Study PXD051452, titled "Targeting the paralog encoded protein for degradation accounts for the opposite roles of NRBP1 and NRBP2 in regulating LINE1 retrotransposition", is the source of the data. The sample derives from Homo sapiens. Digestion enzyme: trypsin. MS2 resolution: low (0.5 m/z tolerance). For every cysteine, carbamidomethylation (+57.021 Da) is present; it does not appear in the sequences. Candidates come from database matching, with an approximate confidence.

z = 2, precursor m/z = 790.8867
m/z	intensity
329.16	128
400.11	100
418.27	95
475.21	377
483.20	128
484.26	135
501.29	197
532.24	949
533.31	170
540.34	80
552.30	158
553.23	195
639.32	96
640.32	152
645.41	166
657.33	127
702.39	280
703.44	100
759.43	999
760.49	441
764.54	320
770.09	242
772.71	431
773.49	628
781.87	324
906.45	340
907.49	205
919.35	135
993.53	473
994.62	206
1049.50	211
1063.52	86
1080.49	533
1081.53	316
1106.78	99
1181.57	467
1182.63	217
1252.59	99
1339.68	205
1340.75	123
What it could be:
1. [Delta:H(2)C(2)]-QSSATSSFGGLGGGSVR, probability 0.85
2. none of these, probability 0.15
Modifications: an acetaldehyde adduct on the N-terminus; Monoisotopic mass: 1579.7590 Da; Precursor error: -0.1 ppm; Share of listed intensity explained: 78%; Cleavages seen: 12 of 16; Source protein: Keratin, type I cytoskeletal 19 (KRT19, P08727); Position in protein: 8-24; Organism: Homo sapiens; Neutral mass: 1579.759 Da; Residues whose order the peaks leave open: Q1-S2, G14-R17
Assignments:
329.16: b3
400.11: b4
418.27: y4
475.21: y5
483.20: b5-H2O
484.26: b5-NH3
501.29: b5
532.24: y6
533.31: y6 iso1
540.34: y12 2+
645.41: y7
657.33: b7-H2O
702.39: y8
703.44: y8 iso1
759.43: y9
760.49: y9 iso1
781.87: precursor-H2O 2+
906.45: y10
907.49: y10 iso1
919.35: b10-NH3
993.53: y11
994.62: y11 iso1
1049.50: b11
1063.52: y12-NH3
1080.49: y12
1081.53: y12 iso1
1181.57: y13
1182.63: y13 iso1
1252.59: y14
1339.68: y15
1340.75: y15 iso1